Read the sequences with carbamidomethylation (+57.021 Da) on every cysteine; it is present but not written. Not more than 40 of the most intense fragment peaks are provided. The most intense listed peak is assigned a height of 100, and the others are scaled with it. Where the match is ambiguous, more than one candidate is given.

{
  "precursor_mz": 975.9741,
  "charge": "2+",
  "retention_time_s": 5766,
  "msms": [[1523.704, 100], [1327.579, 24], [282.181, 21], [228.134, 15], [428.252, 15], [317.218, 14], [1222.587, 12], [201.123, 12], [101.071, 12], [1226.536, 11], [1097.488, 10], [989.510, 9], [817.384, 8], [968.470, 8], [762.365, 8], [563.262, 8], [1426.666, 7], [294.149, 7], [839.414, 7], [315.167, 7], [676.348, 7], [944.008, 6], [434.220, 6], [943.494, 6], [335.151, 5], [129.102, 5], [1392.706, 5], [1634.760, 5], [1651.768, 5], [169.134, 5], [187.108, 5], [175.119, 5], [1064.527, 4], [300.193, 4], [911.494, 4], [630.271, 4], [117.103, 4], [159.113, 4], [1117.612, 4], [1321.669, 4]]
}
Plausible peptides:
- LSVQPVTEEEYLEVCR - secure
Modifications: only the fixed ones
Calculated monoisotopic mass: 1949.9404 Da
Share of listed intensity explained: 75%
Fragment ions: 101.071 imm(Q), 159.113 internal-SV-CO, 175.119 y1, 187.108 internal-SV, 201.123 b2, 228.134 internal-VQ, 282.181 b3-H2O, 300.193 b3, 315.167 internal-SVQ, 335.151 y2, 428.252 b4, 434.220 y3, 563.262 y4, 676.348 y5, 762.365 y12(2+), 817.384 y13-H2O(2+), 839.414 y6, 1097.488 y8, 1226.536 y9, 1327.579 y10, 1426.666 y11, 1523.704 y12, 1634.760 y13-NH3, 1651.768 y13

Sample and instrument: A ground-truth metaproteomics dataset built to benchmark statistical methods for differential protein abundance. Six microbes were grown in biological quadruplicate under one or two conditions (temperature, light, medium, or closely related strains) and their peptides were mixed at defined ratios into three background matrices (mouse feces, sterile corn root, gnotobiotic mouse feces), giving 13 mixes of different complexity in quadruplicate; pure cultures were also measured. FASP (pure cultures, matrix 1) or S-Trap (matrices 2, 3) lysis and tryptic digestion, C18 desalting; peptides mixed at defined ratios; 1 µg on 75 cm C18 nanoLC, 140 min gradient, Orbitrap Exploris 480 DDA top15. Proteolysis: trypsin. Instrument: Orbitrap Exploris 480 (fragmentation by HCD).